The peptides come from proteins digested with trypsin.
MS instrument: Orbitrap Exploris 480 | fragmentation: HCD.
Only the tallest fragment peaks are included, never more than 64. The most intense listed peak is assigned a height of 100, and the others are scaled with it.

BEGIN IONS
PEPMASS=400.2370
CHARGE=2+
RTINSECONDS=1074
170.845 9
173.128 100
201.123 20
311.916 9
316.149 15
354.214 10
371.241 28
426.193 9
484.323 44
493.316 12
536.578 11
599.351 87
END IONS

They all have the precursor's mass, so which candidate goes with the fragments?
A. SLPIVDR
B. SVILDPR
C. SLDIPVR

(C)
Matched b and y ions per candidate: 2 for A, 0 for B and 5 for C.

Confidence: 0.95
Peak annotations: a2 (173.13), b2 (201.12), b3 (316.15), y3-NH3 (354.21), y3 (371.24), y4 (484.32), y5 (599.35)